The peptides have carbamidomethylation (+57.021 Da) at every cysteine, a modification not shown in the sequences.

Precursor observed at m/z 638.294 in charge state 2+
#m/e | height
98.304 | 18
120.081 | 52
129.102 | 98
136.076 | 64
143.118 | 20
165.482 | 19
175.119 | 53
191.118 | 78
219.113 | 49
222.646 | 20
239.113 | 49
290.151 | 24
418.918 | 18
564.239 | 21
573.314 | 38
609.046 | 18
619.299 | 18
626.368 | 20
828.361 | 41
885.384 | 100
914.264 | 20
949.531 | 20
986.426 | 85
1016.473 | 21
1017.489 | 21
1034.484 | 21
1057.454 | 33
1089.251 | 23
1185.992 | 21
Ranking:
  AFATGGYAAM[+31.9898]QR, probability 0.35
Observed mass: 1274.573 Da
Labelled peaks: 175.12: y1+ | 828.36: y7+ | 885.38: y8+ | 986.43: y9+ | 1057.45: y10+ | 219.11: b2+ | 290.15: b3+ | 191.12: a2+ | 120.08: F immonium | 136.08: Y immonium

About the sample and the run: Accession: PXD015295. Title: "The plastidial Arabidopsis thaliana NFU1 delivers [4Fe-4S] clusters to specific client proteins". This one is from Arabidopsis thaliana. Sample conditions: material: seedlings; time: 14 days; extract: anti-GFP co-immunoprecipitate. The proteins were cleaved with trypsin. Instrument of acquisition: Q Exactive. Fragments with a clear isotope pattern were recalculated as singly charged ions.